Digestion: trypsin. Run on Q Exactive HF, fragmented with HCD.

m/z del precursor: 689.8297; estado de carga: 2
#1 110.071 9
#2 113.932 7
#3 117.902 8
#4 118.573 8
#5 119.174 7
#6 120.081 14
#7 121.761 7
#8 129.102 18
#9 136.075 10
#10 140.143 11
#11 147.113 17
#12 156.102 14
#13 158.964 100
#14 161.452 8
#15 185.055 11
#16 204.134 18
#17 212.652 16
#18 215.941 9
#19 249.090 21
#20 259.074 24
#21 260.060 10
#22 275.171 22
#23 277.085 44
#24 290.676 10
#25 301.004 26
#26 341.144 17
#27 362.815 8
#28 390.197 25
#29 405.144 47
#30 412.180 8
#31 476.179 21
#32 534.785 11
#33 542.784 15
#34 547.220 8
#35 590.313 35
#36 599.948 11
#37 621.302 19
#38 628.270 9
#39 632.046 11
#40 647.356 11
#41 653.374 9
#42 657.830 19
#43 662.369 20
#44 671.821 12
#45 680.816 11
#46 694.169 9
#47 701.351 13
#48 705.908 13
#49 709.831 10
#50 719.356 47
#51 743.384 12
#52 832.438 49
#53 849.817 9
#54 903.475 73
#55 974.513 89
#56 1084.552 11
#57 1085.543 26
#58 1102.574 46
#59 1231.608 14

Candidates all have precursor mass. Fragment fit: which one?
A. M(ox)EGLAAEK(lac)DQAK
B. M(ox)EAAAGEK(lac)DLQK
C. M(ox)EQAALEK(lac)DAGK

The answer is C. A count of matched b and y ions gives 4 for A, 7 for B and 15 for C.

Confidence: 90%
Peak labels: {"y1-H2O": 129.102, "y1": 147.113, "y2": 204.134, "a2": 249.090, "b2-H2O": 259.074, "y3": 275.171, "b2": 277.085, "b3-CH4SO": 341.144, "y4": 390.197, "b3": 405.144, "b4-CH4SO": 412.180, "b4": 476.179, "y10-H2O^2+": 542.784, "b5": 547.220, "y5": 590.313, "p-CH4SO^2+": 657.830, "p-H2O^2+": 680.816, "y6-H2O": 701.351, "y6": 719.356, "y7": 832.438, "y8": 903.475, "y9": 974.513, "y10-H2O": 1084.552, "y10-NH3": 1085.543, "y10": 1102.574, "y11": 1231.608}